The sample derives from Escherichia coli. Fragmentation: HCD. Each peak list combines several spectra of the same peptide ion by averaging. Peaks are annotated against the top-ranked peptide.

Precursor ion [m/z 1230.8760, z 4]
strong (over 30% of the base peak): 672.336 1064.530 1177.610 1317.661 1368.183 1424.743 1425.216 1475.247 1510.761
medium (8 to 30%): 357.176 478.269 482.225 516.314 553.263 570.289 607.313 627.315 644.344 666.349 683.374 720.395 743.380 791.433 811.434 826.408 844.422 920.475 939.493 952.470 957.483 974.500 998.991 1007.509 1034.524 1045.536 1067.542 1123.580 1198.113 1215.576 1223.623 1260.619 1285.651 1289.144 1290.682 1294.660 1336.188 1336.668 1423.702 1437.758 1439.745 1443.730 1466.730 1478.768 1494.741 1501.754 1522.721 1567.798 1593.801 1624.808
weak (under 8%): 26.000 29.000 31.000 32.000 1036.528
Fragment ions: 478.269 = y4, 482.225 = b4-17, 553.263 = b5-17, 570.289 = b5, 607.313 = y5, 666.349 = b6-17, 683.374 = b6, 720.395 = y6, 791.433 = y7, 811.434 = b7, 920.475 = y8, 939.493 = y17-17^2, 974.500 = b8, 1007.509 = y9, 1045.536 = b9, 1064.530 = y10, 1177.610 = y11, 1290.682 = y12, 1437.758 = y13
Peptide matches:
- QIQEALQYAN(+0.98)QAQVTKPQIQQTGEDITQDTLFLLGSEALESMIK (very likely)
Modified residues: deamidation on N10 | Formula: C214H347N55O75S | Calculated monoisotopic mass: 4919.4750 Da | Intensity explained: 30% | Source protein: Chain length determinant protein (wzzB, P76372) | Residues: 199-242